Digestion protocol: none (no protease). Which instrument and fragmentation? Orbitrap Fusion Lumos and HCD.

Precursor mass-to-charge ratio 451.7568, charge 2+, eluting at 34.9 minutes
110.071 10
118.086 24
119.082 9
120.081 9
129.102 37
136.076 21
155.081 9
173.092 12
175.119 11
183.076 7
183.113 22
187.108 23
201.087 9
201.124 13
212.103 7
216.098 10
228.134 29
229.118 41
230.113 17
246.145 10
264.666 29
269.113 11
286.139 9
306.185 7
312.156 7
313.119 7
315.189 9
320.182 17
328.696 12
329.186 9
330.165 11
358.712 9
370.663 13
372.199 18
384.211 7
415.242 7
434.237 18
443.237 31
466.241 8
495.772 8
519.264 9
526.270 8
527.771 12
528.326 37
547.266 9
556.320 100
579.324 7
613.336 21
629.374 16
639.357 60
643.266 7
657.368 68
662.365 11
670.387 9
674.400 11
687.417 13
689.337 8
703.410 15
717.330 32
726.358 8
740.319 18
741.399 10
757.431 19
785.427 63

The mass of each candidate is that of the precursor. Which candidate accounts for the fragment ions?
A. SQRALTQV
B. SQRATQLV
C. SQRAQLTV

Answer: A, SQRALTQV.

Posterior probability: 99%
Identified fragments:
* 556.320 = b5
* 657.368 = b6
* 785.427 = b7
* 639.357 = b6-H2O
* 229.118 = y2-NH3
* 528.326 = a5
* 443.237 = b4
* 228.134 = y2-H2O
* 118.086 = y1
* 757.431 = a7
* 372.199 = b3
* 230.113 = int TQ
* 320.182 = b6-H2O^2+
* 629.374 = a6
* 687.417 = y6
* 330.165 = y3-NH3
* 216.098 = b2
* 246.145 = y2
* 670.387 = y6-NH3
* 329.186 = b6^2+
* 212.103 = int TQ-H2O
* 415.242 = a4
* 384.211 = b7-H2O^2+